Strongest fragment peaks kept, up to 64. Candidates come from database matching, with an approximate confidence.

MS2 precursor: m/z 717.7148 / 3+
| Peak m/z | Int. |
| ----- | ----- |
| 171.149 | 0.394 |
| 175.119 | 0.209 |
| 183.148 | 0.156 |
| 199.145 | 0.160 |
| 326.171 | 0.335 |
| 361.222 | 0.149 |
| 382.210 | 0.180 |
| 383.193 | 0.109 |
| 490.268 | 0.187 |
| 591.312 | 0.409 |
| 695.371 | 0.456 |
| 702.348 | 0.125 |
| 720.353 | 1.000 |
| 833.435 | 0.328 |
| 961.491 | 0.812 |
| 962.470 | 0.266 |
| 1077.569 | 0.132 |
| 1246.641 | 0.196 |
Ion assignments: 175.119 is y1 +R, 361.222 is y3 +SV, 490.268 is y4 +E, 591.312 is y5 +T, 720.353 is y6 +E, 833.435 is y7 +I, 961.491 is y9 +GA, 1246.641 is y12 +DGL, 199.145 is b2 +VV, 695.371 is b7, 1077.569 is b11, 702.348 is y6-H2O, 171.149 is a2, 326.171 is DPL internal, 382.210 is PLGN internal, 383.193 is DPLG internal
Sequence: VVDPLGNPIDGLGAIETESVR
Estimated confidence: 99%
Competing matches: n/a
Precursor error: +0.3 ppm | Bonds covered: 11 of 20 | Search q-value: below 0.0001 | Protein match: F0F1 ATP synthase subunit alpha (atpA, A0ACD4B1R8) | Order taken from the database: D3-N7, P8-I9, D10-G11, G13-A14, S19-V20

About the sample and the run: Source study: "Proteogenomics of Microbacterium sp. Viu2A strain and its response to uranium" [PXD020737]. organism=Microbacterium sp. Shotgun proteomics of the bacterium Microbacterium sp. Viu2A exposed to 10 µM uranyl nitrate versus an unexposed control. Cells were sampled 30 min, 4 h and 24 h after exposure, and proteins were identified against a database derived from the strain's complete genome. Recorded for this sample: strain: Viu2A. Protein cleavage by trypsin. Mass spectrometer: Q Exactive HF.